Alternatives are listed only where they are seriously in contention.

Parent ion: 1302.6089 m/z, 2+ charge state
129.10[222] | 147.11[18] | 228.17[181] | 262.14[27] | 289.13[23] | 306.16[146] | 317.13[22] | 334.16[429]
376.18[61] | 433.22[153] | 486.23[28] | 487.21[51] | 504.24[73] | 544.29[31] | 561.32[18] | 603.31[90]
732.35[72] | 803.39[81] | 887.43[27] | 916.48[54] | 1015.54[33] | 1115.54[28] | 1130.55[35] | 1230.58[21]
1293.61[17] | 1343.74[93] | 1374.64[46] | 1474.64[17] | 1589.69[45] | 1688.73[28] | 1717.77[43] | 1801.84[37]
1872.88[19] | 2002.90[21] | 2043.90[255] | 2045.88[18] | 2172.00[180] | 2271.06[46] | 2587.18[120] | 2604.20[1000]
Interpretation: WFVKPNDEVDEDDVLAEVQNDK, probability 0.99
Modifications: none | Formula: C114H170N28O42 | Protein: Dihydrolipoyllysine-residue acetyltransferase component of pyruvate dehydrogenase complex (pdhC, P21883) | Observed mass: 2603.203 Da | Stretches of unproven order: W1-F2, P5-D7, E8-V9, E11-D12
Fragment assignments: y(1)-H2O (129.10), y(1) (147.11), internal-VK (228.17), y(2) (262.14), a(2) (306.16), b(2) (334.16), y(3) (376.18), b(3) (433.22), y(4)-H2O (486.23), y(4)-NH3 (487.21), y(4) (504.24), b(4)-NH3 (544.29), b(4) (561.32), y(5) (603.31), y(6) (732.35), y(7) (803.39), b(7) (887.43), y(8) (916.48), y(9) (1015.54), b(9) (1115.54), b(10) (1230.58), precursor-H2O^2 (1293.61), y(12) (1374.64), b(12) (1474.64), b(13) (1589.69), b(14) (1688.73), y(15) (1717.77), b(15) (1801.84), b(16) (1872.88), y(18) (2043.90), y(19) (2172.00), y(20) (2271.06), precursor (2604.20)

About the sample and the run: Sample species: Bacillus subtilis subsp. subtilis str. 168. Experimental condition: strain: 168. Cleaved with trypsin. What were the spectra measured on? Q Exactive.